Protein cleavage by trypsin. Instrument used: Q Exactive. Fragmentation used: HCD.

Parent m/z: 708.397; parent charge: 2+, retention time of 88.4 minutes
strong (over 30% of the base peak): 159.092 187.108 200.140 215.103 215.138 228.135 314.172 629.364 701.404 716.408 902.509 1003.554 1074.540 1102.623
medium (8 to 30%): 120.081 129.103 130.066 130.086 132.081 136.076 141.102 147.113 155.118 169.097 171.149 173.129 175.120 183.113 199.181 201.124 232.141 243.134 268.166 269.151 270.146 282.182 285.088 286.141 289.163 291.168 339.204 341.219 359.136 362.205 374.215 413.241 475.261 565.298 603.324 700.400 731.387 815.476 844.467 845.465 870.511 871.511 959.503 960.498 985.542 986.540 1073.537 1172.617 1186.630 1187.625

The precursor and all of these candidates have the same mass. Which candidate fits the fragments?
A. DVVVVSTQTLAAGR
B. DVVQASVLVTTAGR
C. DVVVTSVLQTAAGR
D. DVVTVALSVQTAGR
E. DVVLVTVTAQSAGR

C.

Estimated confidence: 99%
Marked peaks:
173.129	internal-VT-CO
175.120	y1
183.113	internal-VT-H2O
187.108	a2
201.124	internal-VT
215.103	b2
232.141	y2
314.172	b3
341.219	internal-VLQ
374.215	y4
413.241	b4
475.261	y5
603.324	y6
716.408	y7
815.476	y8
902.509	y9
985.542	y10-H2O
1003.554	y10
1102.623	y11